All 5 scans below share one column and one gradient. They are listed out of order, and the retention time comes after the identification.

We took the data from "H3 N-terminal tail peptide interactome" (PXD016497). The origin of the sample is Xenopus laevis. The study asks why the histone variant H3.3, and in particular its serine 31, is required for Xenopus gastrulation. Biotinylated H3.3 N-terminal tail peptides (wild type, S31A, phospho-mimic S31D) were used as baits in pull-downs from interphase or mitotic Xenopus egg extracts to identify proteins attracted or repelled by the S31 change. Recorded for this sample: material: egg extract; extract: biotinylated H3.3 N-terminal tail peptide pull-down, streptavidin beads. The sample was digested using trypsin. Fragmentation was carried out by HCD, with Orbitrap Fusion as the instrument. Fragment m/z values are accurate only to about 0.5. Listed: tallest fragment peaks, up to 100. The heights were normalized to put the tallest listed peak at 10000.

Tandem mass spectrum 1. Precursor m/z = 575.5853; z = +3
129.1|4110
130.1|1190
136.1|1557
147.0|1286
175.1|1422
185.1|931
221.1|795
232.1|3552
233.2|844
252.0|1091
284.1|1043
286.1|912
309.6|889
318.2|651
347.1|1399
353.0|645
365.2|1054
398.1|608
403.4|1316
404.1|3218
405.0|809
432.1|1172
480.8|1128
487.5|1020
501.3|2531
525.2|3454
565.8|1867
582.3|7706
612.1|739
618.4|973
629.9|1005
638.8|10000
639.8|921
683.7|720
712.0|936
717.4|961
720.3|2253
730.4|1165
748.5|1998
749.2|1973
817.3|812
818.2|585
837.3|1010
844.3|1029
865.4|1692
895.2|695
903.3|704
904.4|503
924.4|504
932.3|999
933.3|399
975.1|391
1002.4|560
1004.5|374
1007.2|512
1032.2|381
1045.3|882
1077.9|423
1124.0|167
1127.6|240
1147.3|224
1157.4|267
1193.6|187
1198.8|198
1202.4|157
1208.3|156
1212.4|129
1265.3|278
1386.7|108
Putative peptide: GGNGYINGMQDDRDGR, 0.99
Identified fragments: 638.8 y11^2 | 582.3 y10^2 | 232.1 y2 | 525.2 y9^2 | 720.3 y12^2 | 749.2 y13^2 | 136.1 Imm-Y | 175.1 y1 | 347.1 y3 | 432.1 b5-NH3 | 480.8 y12^3 | 844.3 y7-NH3 | 629.9 y11-H2O^2 | 618.4 y5 | 286.1 b4 | 309.6 y5^2
tR = 18.0 min

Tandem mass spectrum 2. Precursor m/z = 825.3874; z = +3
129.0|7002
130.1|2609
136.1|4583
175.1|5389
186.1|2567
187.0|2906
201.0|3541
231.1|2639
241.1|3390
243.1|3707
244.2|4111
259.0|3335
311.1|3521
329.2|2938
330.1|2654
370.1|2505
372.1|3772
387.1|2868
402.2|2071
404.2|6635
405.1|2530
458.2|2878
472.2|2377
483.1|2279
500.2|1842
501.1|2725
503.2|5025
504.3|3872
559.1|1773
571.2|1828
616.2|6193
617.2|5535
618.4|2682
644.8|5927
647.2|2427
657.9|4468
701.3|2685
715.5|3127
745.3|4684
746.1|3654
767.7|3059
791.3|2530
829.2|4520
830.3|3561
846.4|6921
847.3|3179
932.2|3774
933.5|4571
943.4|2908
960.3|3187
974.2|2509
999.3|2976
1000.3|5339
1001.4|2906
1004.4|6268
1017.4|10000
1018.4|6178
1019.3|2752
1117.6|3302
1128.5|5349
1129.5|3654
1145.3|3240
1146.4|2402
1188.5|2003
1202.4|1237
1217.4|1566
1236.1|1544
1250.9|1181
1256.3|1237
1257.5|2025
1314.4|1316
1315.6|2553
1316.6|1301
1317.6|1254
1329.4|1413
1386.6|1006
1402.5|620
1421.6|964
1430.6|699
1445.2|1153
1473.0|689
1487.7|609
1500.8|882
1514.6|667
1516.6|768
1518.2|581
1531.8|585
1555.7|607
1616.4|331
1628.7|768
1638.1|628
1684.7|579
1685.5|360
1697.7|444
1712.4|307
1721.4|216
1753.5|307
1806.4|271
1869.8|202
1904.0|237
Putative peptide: ISQLEEELEEEQGNTELVNDR, 0.99
Identified fragments: 1017.4 y9 | 846.4 y7 | 404.2 y3 | 616.2 y5 | 1018.4 y9 iso1 | 175.1 y1 | 1000.3 y9-NH3 | 503.2 y4 | 745.3 y6 | 829.2 b7 | 201.0 b2 | 311.1 b3-H2O | 1145.3 y10 | 960.3 y8 | 847.3 y7 iso1 | 999.3 y9-H2O | 943.4 y8-NH3 or y16-H2O^2 | 1001.4 y9-NH3 iso1 | 387.1 y3-NH3 | 405.1 y3 iso1 | 1146.4 y10 iso1 | 1257.5 y11-NH3 | 571.2 b5 | 1329.4 b11 | 1386.6 y12-NH3 | 1628.7 b14 | 1514.6 b13
tR = 74.2 min

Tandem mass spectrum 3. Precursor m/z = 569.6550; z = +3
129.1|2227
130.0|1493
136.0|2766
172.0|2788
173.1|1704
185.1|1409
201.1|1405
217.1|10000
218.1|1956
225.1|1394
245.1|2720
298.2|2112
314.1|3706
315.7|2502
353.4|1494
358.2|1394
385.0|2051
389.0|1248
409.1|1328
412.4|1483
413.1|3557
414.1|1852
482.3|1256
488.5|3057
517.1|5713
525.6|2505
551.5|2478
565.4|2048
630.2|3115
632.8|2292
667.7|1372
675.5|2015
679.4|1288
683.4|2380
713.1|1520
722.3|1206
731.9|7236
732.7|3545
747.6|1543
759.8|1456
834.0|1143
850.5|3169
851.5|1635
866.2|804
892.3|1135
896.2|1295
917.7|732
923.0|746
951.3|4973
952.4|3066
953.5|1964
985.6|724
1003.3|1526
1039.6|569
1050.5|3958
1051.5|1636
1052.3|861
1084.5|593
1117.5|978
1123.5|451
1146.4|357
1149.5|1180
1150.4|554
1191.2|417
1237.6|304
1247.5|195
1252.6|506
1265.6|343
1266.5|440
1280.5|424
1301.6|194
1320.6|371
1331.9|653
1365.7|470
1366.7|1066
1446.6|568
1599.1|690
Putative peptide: MLPTDVVTGYLTLRK, 0.99
Identified fragments: 217.1 a2 | 731.9 y13^2 | 517.1 y4 | 951.3 y8 | 1050.5 y9 | 314.1 a3 | 850.5 y7 | 630.2 y5 | 952.4 y8 iso1 | 488.5 y13^3 | 136.0 Imm-Y | 245.1 b2 | 525.6 y9^2 | 315.7 y5^2 | 683.4 y12^2 | 632.8 y11^2 | 1051.5 y9 iso1 | 851.5 y7 iso1 | 1149.5 y10 | 1150.4 y10 iso1 | 1365.7 y12
tR = 87.0 min

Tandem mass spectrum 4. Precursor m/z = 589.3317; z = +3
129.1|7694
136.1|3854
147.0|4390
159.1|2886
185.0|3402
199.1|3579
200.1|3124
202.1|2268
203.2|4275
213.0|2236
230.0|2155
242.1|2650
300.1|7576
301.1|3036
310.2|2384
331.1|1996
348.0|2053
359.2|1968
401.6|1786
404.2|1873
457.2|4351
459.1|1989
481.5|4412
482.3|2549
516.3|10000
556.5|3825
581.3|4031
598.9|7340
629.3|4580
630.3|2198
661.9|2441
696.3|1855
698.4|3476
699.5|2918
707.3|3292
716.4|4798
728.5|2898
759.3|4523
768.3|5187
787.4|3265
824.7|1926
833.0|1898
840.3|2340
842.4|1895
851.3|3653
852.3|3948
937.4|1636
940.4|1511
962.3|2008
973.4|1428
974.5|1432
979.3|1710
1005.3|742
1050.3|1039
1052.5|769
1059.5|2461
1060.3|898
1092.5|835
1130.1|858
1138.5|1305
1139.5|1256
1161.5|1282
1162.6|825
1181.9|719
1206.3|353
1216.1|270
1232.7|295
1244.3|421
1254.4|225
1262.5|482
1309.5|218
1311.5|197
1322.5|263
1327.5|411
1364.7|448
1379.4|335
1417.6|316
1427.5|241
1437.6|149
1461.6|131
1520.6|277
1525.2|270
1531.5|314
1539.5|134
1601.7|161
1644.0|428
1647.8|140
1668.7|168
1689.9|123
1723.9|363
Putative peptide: RFVLLSAQGSHIFYK, 0.99
Identified fragments: 516.3 b4 | 129.1 a1 or y1-H2O | 598.9 b11^2 | 716.4 b6 | 629.3 b5 | 147.0 y1 | 457.2 y3 | 136.1 Imm-Y | 851.3 y7 | 698.4 b6-H2O | 707.3 y5 | 787.4 b7 | 1059.5 b10 | 310.2 y2 | 202.1 b3^2 | 630.3 b5 iso1 | 359.2 b6^2 | 979.3 y8 | 1050.3 y9 | 1060.3 b10 iso1 | 1309.5 b12
tR = 52.3 min

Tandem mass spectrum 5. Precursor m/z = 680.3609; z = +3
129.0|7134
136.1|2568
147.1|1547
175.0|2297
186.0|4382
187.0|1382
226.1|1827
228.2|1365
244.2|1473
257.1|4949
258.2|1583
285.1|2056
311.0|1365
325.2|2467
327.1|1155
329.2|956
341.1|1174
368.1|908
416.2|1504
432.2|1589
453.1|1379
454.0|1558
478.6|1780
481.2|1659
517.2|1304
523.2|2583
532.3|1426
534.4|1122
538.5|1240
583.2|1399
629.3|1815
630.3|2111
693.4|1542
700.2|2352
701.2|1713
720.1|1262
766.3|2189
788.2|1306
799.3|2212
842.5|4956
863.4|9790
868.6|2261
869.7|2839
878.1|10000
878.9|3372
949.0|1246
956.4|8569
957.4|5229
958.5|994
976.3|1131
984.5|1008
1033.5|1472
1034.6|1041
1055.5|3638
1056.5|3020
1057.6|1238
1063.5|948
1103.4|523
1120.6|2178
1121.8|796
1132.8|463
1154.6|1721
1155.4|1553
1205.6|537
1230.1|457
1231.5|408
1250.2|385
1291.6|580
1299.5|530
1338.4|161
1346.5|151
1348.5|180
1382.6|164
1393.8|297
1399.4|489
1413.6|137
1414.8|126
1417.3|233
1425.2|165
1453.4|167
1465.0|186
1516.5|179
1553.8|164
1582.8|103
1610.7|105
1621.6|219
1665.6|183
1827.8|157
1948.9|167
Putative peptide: AGGVASGFTHVVPNDVDIKR, 0.99
Identified fragments: 878.1 y16^2 | 956.4 y8 | 129.0 b2 | 957.4 y8 iso1 | 842.5 y15^2 | 257.1 a4 | 186.0 b3 | 1055.5 y9 | 1056.5 y9 iso1 | 175.0 y1 | 799.3 y14^2 | 630.3 y5 | 285.1 b4 | 629.3 b8-H2O | 1154.6 y10 | 1155.4 y10 iso1 | 416.2 y3 | 984.5 b11 or y19^2 | 1291.6 y11
tR = 45.8 min